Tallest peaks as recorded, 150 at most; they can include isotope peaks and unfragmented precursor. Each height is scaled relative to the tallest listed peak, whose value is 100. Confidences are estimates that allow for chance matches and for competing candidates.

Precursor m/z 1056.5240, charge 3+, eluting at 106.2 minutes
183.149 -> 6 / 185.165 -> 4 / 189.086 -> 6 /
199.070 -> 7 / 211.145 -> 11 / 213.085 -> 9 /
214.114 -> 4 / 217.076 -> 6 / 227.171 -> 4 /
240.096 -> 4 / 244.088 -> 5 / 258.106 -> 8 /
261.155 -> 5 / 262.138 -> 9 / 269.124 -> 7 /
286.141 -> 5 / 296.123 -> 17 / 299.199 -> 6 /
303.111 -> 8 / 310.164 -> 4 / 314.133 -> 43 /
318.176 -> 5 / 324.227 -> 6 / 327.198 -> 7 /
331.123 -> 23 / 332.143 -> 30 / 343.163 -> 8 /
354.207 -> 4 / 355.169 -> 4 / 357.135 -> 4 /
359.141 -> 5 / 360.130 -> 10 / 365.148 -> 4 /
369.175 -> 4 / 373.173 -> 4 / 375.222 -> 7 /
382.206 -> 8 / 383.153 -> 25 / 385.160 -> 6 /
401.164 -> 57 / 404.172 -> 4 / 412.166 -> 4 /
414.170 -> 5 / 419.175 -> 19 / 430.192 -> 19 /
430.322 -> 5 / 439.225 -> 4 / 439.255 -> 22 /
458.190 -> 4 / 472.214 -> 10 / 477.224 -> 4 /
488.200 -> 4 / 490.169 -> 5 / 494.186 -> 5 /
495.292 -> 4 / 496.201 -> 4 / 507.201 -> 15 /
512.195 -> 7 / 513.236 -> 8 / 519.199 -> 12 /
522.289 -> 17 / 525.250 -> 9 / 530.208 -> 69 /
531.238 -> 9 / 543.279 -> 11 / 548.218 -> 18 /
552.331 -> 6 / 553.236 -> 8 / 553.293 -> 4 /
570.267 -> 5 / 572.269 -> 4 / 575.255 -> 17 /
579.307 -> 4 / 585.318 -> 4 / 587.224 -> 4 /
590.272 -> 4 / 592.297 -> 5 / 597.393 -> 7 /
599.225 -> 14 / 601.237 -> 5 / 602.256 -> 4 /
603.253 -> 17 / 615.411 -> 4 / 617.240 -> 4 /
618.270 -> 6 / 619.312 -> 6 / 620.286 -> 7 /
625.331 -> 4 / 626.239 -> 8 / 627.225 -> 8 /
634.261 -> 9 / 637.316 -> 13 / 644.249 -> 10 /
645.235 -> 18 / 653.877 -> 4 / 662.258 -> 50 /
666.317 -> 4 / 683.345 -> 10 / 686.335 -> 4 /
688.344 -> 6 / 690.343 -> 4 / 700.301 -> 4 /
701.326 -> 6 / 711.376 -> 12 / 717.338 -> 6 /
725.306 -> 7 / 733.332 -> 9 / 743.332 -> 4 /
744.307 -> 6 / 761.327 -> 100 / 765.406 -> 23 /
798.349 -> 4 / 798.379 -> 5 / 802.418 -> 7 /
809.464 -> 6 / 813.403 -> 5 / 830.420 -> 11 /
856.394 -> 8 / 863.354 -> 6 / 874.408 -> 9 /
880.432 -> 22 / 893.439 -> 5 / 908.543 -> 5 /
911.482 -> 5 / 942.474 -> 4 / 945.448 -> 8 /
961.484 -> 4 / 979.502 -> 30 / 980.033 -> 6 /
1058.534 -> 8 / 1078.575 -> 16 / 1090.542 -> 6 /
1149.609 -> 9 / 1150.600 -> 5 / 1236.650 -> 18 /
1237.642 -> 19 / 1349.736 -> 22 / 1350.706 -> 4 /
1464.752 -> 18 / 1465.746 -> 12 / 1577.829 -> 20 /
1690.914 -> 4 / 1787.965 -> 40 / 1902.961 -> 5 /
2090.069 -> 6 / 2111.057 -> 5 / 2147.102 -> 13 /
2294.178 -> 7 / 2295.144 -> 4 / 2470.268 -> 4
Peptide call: (ac)-TSTSENVLFGMGNPLLDISAVVDKDFLDK
How sure: 0.99
Close rivals: none close
Modifications: acetylation on the N-terminus | Formula: C140H223N33O48S | Explained intensity: 59% | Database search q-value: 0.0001 | Order not shown by the fragments: T1-T3, G12-N13, D28-K29
Fragment matches: 189.09 (int. ST); 213.09 (b(2)-H2O); 262.14 (y(2)); 269.12 (int. GNP); 303.11 (int. MGN); 314.13 (b(3)-H2O); 324.23 (int. PLL); 327.20 (int. NVL); 331.12 (int. SEN); 332.14 (b(3)); 360.13 (int. GMGN); 375.22 (y(3)); 382.21 (int. GNPL); 401.16 (b(4)-H2O); 419.18 (b(4)); 430.19 (int. SENV); 439.26 (int. PLLD); 522.29 (y(4)); 530.21 (b(5)-H2O); 548.22 (b(5)); 619.31 (y(5)-H2O); 620.29 (y(5)-NH3); 634.26 (a(6)); 637.32 (y(5)); 644.25 (b(6)-H2O); 645.24 (b(6)-NH3); 662.26 (b(6)); 733.33 (a(7)); 744.31 (b(7)-NH3); 761.33 (b(7)); 765.41 (y(6)); 856.39 (b(8)-H2O); 874.41 (b(8)); 880.43 (y(7)); 961.48 (y(8)-H2O); 979.50 (y(8)); 980.03 (y(18)^2+); 1078.58 (y(9)); 1149.61 (y(10)); 1236.65 (y(11)); 1349.74 (y(12)); 1464.75 (y(13)); 1465.75 (y(13) isotope); 1577.83 (y(14)); 1690.91 (y(15)); 1787.97 (y(16)); 2090.07 (y(19)); 2147.10 (y(20)); 2294.18 (y(21))

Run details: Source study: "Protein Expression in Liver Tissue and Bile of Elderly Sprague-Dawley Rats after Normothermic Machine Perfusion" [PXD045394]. Organism of origin: Rattus norvegicus. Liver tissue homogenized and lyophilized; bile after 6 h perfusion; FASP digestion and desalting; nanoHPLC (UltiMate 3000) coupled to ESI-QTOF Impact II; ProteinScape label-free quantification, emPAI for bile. The protease used was trypsin. The measurements were made on impact II.